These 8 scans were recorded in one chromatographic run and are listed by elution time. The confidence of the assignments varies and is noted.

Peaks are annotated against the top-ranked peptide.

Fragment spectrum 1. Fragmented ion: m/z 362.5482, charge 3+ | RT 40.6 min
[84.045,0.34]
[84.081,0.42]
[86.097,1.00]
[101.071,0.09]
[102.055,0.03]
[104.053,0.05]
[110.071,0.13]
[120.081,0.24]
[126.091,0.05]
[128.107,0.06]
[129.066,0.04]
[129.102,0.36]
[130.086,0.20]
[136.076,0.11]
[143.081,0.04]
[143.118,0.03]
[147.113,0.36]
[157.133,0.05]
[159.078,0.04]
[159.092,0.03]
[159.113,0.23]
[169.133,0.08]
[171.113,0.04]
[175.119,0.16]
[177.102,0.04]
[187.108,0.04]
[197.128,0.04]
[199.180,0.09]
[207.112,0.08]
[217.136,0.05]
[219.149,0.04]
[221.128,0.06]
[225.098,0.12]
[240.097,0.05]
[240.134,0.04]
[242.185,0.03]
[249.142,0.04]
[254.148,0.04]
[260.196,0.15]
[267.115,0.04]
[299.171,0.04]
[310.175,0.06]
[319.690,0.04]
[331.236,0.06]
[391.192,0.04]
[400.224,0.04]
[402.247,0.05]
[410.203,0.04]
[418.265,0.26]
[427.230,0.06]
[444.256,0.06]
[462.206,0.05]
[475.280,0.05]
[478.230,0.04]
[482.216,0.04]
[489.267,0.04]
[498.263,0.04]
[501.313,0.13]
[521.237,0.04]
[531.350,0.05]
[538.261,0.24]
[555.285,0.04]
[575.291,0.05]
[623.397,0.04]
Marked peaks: 147.113 is y1 | 260.196 is y2 | 331.236 is y3 | 418.265 is y4 | 531.350 is y5 | 171.113 is b1 | 299.171 is b2 | 427.230 is b3 | 555.285 is b4 | 129.102 is y1-H2O | 130.086 is y1-NH3 | 242.185 is y2-H2O | 410.203 is b3-NH3 | 538.261 is b4-NH3 | 143.118 is a1 | 498.263 is internal QQQL | 84.045 is immonium Q-NH3 | 84.081 is immonium K-NH3 | 86.097 is immonium L/I | 101.071 is immonium Q
Putative peptide: (ac)-KQQQLSALK [85%] / something else [15%]
Chemical formula: C47H84N14O15
Explained intensity: 58%
Backbone bonds with an ion: 8 of 8
Order taken from the database: none

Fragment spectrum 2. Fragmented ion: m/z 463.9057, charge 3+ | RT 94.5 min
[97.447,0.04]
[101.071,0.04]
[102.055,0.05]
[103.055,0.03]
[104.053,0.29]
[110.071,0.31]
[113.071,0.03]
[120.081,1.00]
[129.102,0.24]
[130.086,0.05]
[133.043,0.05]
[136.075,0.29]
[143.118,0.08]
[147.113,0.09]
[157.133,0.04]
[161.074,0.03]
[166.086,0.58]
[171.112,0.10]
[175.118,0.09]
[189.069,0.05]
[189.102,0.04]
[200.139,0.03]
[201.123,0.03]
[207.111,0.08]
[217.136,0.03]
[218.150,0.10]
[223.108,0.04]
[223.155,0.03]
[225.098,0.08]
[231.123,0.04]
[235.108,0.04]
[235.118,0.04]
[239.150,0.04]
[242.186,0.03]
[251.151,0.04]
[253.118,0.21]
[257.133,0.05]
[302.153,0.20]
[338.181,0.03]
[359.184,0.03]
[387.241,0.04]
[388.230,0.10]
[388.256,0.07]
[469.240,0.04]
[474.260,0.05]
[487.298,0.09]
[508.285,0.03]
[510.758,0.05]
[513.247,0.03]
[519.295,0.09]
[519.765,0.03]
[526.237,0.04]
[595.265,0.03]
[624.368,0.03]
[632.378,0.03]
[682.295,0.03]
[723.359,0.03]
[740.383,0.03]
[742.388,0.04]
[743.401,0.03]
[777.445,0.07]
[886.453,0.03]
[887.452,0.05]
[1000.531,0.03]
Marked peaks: 166.086 is y1 | 253.118 is y2 | 171.112 is b2 | 302.153 is b3 | 777.445 is b7 | 469.240 is b8(2+) | 519.765 is b9(2+) | 235.108 is y2-H2O | 510.758 is b9-H2O(2+) | 143.118 is a2 | 161.074 is internal GM-CO | 189.069 is internal GM | 201.123 is internal TV | 235.118 is internal PH | 242.186 is internal LK | 595.265 is internal PHC(cam)TV | 682.295 is internal PHC(cam)TVS | 104.053 is immonium M | 110.071 is immonium H | 120.081 is immonium F | 133.043 is immonium C(cam)
Putative peptide: LGMLKPHC(cam)TVSF [99%]
Chemical formula: C62H100N16O16S2
Explained intensity: 57%
Backbone bonds with an ion: 7 of 11
Order taken from the database: L1-G2, L4-H7

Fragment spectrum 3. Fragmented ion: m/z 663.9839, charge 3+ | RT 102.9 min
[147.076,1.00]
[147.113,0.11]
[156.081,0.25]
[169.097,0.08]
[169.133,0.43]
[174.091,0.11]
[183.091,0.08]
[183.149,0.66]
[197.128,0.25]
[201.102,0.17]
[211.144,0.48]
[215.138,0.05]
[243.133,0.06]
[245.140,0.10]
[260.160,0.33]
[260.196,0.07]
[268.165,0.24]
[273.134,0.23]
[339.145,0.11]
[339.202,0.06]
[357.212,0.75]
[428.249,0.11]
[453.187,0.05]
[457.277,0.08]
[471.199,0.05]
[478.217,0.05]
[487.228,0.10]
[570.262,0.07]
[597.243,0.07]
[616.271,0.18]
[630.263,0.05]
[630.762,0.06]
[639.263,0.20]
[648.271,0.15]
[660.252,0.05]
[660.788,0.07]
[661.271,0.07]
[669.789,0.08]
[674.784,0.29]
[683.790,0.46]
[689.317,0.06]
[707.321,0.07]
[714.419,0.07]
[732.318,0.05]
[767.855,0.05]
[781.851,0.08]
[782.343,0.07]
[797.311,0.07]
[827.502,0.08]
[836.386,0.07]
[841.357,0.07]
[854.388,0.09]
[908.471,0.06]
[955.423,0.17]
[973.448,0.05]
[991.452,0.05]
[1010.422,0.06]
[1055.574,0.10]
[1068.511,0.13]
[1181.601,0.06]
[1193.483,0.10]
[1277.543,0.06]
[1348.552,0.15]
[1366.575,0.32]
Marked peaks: 147.076 is y1 | 260.160 is y2 | 357.212 is y3 | 428.249 is y4 | 471.199 is b3 | 570.262 is b4 | 707.321 is b5 | 854.388 is b6 | 991.452 is b7 | 648.271 is b10(2+) | 1366.575 is b11 | 683.790 is b11(2+) | 732.318 is b12(2+) | 781.851 is b13(2+) | 243.133 is y2-NH3 | 339.202 is y3-H2O | 339.145 is b2-H2O | 453.187 is b3-H2O | 689.317 is b5-H2O | 836.386 is b6-H2O | 973.448 is b7-H2O | 487.228 is b7-H2O(2+) | 639.263 is b10-H2O(2+) | 1348.552 is b11-H2O | 674.784 is b11-H2O(2+) | 201.102 is a1 | 169.097 is internal AP | 169.133 is internal PV-CO | 183.149 is internal PL-CO | 197.128 is internal PV | 211.144 is internal PL | 268.165 is internal APV
Putative peptide: (ac)-WQNVHFHC(cam)SGAPVAPLQ [90%]
Chemical formula: C90H128N26O24S
Explained intensity: 71%
Backbone bonds with an ion: 12 of 16
Order taken from the database: W1-N3, C8-G10

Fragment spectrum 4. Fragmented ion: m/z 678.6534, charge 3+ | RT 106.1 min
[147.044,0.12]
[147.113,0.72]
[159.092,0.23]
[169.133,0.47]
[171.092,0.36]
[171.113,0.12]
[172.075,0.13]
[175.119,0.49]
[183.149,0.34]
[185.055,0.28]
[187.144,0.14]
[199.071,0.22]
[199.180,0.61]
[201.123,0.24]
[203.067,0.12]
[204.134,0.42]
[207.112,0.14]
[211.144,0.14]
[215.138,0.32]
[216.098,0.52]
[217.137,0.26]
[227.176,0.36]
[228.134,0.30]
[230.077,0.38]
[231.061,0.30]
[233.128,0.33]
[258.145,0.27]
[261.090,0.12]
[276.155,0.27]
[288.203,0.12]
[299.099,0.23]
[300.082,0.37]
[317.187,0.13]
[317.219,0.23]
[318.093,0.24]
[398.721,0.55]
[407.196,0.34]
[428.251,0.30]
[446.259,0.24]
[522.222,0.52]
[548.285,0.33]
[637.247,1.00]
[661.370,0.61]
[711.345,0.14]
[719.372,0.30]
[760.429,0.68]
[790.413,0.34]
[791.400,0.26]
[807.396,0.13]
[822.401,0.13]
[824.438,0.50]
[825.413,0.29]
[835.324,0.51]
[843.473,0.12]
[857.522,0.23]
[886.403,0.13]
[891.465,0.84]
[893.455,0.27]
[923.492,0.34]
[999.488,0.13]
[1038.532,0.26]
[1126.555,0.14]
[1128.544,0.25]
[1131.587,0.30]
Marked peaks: 175.119 is y1 | 822.401 is y13(2+) | 261.090 is b2
Putative peptide: MEEEERLAEQQRAEER selected as M+1 [20%] / GPAETELPEDPSM(ox)MGRLGK selected as M+3 [15%] / something else [65%]
More than one peptide fits the precursor and some of the fragments.

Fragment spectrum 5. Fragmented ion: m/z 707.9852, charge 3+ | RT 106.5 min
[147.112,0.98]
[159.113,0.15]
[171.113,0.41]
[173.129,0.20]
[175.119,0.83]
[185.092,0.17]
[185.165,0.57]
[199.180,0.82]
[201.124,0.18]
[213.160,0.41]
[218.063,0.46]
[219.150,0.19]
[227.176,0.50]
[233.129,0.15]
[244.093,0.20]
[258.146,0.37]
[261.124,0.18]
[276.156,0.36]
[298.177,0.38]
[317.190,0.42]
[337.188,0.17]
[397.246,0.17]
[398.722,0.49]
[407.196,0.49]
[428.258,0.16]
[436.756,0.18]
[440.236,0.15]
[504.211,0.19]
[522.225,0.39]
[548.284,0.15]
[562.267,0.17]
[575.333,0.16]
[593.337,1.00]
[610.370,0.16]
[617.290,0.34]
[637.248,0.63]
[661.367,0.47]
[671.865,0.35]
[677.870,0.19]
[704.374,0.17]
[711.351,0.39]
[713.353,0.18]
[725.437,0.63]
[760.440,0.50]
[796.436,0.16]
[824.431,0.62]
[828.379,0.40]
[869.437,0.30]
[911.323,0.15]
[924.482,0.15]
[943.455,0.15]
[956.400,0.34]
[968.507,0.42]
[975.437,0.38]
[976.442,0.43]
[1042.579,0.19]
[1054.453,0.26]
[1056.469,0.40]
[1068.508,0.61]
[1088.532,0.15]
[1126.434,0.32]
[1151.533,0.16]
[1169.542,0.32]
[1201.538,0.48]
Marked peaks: 175.119 is y1 | 440.236 is y3 | 975.437 is y8 | 1088.532 is y9 | 976.442 is y8 13C
Putative peptide: Q(deam)ALQDC(cam)VSELGSFEDQHR selected as M+2 [20%] / QALQ(deam)DC(cam)VSELGSFEDQHR selected as M+2 [15%] / something else [65%]

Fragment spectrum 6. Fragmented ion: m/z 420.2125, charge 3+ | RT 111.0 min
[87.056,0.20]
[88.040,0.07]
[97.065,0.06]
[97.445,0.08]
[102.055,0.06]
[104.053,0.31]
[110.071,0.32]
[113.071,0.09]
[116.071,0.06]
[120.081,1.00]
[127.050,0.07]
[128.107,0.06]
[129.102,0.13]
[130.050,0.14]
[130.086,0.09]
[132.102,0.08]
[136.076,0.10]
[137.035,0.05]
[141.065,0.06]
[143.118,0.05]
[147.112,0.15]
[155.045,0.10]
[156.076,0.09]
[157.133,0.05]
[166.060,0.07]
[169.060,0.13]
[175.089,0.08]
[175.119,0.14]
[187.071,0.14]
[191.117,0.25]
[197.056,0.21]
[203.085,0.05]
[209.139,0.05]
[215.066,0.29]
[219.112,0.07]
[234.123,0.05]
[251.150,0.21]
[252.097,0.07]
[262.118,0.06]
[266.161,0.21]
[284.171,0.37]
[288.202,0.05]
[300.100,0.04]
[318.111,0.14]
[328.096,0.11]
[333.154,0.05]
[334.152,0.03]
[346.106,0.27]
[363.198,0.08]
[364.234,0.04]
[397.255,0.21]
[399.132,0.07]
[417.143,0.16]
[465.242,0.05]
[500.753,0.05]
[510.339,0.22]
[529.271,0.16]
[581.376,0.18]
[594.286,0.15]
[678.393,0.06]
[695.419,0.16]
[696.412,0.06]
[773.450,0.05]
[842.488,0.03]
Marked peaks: 147.112 is y1 | 284.171 is y2 | 397.255 is y3 | 510.339 is y4 | 581.376 is y5 | 695.419 is y6 | 842.488 is y7 | 215.066 is b2 | 346.106 is b3 | 417.143 is b4 | 129.102 is y1-H2O | 130.086 is y1-NH3 | 266.161 is y2-H2O | 678.393 is y6-NH3 | 197.056 is b2-H2O | 328.096 is b3-H2O | 399.132 is b4-H2O | 130.050 is a1 | 187.071 is a2 | 318.111 is a3 | 175.089 is internal MA-CO | 191.117 is internal AF-CO | 203.085 is internal MA | 219.112 is internal AF | 234.123 is internal FN-CO | 251.150 is internal IH | 262.118 is internal FN | 333.154 is internal AFN | 364.234 is internal LIH | 87.056 is immonium N | 88.040 is immonium D | 104.053 is immonium M | 110.071 is immonium H | 120.081 is immonium F
Putative peptide: (ac)-DGMAFNALIHK [85%] / something else [15%]
Chemical formula: C56H87N15O16S
Explained intensity: 73%
Backbone bonds with an ion: 9 of 10
Order taken from the database: D1-G2

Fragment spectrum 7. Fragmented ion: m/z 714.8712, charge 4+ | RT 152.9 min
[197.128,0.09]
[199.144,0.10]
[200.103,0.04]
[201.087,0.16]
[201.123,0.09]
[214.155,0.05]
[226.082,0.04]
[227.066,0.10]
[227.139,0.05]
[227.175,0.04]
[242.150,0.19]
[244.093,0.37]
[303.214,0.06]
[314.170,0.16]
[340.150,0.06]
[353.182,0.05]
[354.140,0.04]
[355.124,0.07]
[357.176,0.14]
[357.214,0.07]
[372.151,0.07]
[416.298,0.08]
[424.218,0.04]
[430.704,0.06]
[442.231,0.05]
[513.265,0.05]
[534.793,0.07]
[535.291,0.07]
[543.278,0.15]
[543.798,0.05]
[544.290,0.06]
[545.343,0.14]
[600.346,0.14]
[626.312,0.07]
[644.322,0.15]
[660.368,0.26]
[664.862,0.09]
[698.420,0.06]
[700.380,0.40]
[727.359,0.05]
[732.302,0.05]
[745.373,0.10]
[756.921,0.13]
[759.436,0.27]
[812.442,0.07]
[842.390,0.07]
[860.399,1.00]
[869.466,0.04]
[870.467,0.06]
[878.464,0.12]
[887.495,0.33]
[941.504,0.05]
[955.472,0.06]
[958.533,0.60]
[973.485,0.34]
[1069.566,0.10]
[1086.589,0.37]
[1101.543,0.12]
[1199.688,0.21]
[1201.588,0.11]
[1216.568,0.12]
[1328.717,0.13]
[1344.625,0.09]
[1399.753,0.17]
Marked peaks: -
Putative peptide: no peptide assigned

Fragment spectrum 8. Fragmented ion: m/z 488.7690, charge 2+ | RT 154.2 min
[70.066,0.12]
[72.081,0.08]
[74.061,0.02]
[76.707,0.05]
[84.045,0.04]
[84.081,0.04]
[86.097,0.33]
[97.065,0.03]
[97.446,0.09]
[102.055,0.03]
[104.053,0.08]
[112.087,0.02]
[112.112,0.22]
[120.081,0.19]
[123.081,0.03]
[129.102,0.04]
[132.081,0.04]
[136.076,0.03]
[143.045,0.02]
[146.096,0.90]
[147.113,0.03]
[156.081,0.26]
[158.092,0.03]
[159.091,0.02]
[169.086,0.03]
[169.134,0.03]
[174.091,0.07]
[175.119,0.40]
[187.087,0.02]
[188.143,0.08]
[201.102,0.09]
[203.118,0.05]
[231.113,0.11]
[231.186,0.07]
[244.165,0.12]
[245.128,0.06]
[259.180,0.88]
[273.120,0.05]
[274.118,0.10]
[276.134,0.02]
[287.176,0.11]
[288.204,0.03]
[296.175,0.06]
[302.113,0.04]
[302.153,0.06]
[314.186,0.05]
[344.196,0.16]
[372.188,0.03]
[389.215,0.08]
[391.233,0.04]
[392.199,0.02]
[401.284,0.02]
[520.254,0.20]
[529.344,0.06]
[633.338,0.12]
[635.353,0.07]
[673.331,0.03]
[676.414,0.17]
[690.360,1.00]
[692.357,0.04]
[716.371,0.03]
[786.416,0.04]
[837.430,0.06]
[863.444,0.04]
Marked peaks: 175.119 is y1 | 389.215 is y3 | 520.254 is y4 | 633.338 is y5 | 690.360 is y6 | 837.430 is y7 | 287.176 is b2 | 344.196 is b3 | 158.092 is y1-NH3 | 273.120 is y2-NH3 | 372.188 is y3-NH3 | 673.331 is y6-NH3 | 112.112 is a1 | 259.180 is a2 | 302.153 is internal GLM | 72.081 is immonium V | 86.097 is immonium L/I | 104.053 is immonium M | 112.087 is immonium R-NH3 | 120.081 is immonium F
Putative peptide: (+26)-IFGLMVDR [85%] / something else [15%]
Explained intensity: 55%
Backbone bonds with an ion: 6 of 7
Order taken from the database: V6-D7

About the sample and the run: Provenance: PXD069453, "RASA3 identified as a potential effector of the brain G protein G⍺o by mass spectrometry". Sample: Mus musculus. Experimental condition: material: whole brain lysate immunoprecipitate; treatment: anti-Gαo IP, GDP; dose: 100 µM nucleotide; extract: gel plug in-gel tryptic digest. Cleaved with trypsin. Instrument: Q Exactive Plus; fragmentation: HCD.